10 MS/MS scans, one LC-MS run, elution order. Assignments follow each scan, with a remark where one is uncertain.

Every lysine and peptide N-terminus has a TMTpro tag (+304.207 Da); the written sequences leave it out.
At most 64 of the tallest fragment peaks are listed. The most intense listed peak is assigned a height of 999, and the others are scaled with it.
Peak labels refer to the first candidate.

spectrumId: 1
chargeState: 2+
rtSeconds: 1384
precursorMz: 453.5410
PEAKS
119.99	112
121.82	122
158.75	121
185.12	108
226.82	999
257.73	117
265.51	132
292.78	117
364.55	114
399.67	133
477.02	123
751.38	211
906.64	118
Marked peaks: none made
Candidate sequences: no reliable match

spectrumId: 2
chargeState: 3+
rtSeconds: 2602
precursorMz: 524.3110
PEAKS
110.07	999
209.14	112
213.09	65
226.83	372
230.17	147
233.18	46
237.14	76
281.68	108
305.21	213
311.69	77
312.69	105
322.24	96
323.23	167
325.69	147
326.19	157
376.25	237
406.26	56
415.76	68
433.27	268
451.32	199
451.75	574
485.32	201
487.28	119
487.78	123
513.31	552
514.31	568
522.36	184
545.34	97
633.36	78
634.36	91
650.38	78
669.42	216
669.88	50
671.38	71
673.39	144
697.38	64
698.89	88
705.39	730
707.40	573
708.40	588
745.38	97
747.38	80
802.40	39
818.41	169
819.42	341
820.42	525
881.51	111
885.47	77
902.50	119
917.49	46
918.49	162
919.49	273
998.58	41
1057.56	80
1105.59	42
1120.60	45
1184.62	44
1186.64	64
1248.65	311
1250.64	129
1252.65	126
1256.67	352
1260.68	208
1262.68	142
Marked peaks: 451.32 is y_1 +K | 522.36 is y_2 +A | 669.42 is y_3 +F | 881.51 is y_5 +PD | 406.26 is b_1 +T | 281.68 is b_2²⁺ +R | 902.50 is b_5 +QPD | 451.75 is b_5²⁺ | 1120.60 is b_7 +FA | 545.34 is b_2-NH3 | 673.39 is b_3-NH3 | 885.47 is b_5-NH3 | 305.21 is whole tag
Candidate sequences:
  TRQPDFAK (prob. 0.90)
Bonds covered: 6 of 7
Protein match: NADPH-dependent 7-cyano-7-deazaguanine reductase (queF, Q6MRJ2)

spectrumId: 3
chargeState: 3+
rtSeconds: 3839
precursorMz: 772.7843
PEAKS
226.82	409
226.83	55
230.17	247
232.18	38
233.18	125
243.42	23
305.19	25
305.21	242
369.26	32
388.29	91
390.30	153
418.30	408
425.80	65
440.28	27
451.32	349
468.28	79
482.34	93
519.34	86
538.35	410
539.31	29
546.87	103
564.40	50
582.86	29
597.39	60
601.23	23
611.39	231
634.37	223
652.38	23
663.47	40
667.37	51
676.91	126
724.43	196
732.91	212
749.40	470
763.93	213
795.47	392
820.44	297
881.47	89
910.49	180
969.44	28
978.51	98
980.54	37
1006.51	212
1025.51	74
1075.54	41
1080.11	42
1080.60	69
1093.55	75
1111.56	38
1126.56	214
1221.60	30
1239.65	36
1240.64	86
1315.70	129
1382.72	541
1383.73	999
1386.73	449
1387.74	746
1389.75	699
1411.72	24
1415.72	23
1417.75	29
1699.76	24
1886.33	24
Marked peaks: none made
Candidate sequences: no reliable match
Seems to contain ions of: LTDDAWSK (2+), giving 451.32 is y_1 | 519.34 is b_2 | 538.35 is y_2 | 634.37 is b_3 | 724.43 is y_3 | 749.40 is b_4 | 795.47 is y_4 | 820.44 is b_5 | 910.49 is y_5 | 1006.51 is b_6 | 1093.55 is b_7 | 1126.56 is y_7

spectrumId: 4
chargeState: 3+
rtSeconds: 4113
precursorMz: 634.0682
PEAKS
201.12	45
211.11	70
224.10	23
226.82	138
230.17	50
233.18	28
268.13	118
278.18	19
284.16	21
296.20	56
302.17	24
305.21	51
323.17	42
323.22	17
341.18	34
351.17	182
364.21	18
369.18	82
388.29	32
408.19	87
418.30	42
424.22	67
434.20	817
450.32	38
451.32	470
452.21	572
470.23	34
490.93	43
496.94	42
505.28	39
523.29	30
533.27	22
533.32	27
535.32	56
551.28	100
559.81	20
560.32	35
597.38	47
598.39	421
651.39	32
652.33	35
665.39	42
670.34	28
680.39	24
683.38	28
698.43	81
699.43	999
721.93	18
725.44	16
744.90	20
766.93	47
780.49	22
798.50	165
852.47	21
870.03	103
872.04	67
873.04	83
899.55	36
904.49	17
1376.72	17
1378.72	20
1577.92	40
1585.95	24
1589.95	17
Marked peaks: 451.32 is y_1 +K | 418.30 is b_1 +I | 533.32 is b_2 +D | 904.49 is b_5 +EEL | 725.44 is b_7²⁺ +LK | 305.21 is whole tag
Candidate sequences:
  IDEELLKK (prob. 0.30)

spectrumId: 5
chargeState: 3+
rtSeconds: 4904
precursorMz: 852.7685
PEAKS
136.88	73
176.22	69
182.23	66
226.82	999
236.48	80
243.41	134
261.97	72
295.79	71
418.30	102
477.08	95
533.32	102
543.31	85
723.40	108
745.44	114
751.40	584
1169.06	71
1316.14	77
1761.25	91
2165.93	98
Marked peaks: none made
Candidate sequences: not identified

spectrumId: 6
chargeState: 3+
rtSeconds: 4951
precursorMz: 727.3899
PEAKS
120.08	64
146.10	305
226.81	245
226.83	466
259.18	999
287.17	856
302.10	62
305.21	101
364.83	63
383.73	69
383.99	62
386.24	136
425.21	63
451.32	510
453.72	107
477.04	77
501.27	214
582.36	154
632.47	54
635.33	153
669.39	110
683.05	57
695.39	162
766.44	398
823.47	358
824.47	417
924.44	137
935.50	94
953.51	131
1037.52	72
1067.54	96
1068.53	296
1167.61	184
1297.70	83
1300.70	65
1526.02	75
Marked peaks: none made
Candidate sequences: unknown

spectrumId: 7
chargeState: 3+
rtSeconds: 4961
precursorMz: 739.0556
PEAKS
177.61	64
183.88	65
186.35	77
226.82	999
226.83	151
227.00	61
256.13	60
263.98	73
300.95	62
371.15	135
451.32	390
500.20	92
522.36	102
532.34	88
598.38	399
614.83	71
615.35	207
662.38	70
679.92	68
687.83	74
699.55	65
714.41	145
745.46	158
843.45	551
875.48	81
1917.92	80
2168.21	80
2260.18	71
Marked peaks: none made
Candidate sequences: no peptide assigned

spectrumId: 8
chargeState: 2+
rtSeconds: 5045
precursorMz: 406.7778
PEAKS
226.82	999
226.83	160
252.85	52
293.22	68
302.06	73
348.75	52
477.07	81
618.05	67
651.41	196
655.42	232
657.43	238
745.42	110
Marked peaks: none made
Candidate sequences: no reliable match

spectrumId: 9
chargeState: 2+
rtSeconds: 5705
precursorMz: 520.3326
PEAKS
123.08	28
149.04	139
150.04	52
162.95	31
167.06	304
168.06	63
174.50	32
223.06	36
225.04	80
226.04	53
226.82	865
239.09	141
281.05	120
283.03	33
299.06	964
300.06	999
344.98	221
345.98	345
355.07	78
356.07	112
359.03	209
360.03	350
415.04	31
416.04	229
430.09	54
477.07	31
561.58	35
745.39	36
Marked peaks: none made
Candidate sequences: no confident match

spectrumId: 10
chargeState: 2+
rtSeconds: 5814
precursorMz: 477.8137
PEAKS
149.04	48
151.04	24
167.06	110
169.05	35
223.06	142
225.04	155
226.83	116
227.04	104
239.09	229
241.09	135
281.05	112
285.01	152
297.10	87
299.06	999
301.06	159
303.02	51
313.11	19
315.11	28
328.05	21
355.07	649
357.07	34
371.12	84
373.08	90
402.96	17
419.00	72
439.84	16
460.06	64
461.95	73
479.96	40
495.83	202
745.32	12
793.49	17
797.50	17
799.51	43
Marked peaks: none made
Candidate sequences: no confident match

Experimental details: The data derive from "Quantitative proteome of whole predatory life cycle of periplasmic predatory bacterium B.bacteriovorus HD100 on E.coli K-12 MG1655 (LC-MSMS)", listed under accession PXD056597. Organism(s): Bdellovibrio bacteriovorus HD100. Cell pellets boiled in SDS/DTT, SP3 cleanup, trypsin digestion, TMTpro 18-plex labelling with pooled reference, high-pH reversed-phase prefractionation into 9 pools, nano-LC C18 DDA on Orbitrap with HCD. The sample: strain: HD100 and K-12 MG1655; material: cell pellet; genotype: wild type; medium: Ca/HEPES buffer. Digestion enzyme: trypsin. Run on Orbitrap Fusion Lumos.